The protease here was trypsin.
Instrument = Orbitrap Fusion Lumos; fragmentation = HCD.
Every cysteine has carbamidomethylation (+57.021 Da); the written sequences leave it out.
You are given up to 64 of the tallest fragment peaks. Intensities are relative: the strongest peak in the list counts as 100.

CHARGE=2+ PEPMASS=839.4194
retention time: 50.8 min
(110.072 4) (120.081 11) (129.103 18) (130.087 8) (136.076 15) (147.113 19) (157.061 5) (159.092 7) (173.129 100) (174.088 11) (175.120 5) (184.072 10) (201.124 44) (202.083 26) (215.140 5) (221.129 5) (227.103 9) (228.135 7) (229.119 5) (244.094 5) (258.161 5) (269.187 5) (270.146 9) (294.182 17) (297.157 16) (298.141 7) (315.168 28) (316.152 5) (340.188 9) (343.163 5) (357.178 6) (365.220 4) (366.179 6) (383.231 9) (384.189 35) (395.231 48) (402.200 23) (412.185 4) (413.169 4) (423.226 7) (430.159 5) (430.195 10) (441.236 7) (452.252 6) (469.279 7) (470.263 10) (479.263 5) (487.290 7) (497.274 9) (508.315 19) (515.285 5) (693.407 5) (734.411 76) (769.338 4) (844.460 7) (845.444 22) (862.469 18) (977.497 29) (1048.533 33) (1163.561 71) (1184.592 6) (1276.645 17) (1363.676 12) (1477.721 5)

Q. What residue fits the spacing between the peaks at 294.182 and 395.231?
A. The two peaks differ by 101.049; this matches threonine (T), residue mass 101.048.

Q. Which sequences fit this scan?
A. SLNSLDADQPEITFK
Chance of being right: 99%

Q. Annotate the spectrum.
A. y1 +K at 147.113, y2 +F at 294.182, y3 +T at 395.231, y4 +I at 508.315, y6 +PE at 734.411, y7 +Q at 862.469, y8 +D at 977.497, y9 +A at 1048.533, y10 +D at 1163.561, y11 +L at 1276.645, y12 +S at 1363.676, y13 +N at 1477.721, b2 +SL at 201.124, b3 +N at 315.168, b4 +S at 402.200, b5 +L at 515.285, y1-H2O at 129.103, y1-NH3 at 130.087, y7-H2O at 844.460, y7-NH3 at 845.444, y7-NH3 2+ at 423.226, b3-H2O at 297.157, b3-NH3 at 298.141, b4-H2O at 384.189, b5-H2O at 497.274, a2 at 173.129, a5 at 487.290, NS-CO internal at 174.088, NS-H2O internal at 184.072, NS internal at 202.083, IT internal at 215.140, PE internal at 227.103, LN internal at 228.135, LD internal at 229.119, DQ internal at 244.094, SLD internal at 316.152, PEI internal at 340.188, ADQP internal at 412.185, DADQ internal at 430.159, NSLD internal at 430.195, PEIT internal at 441.236, immonium F at 120.081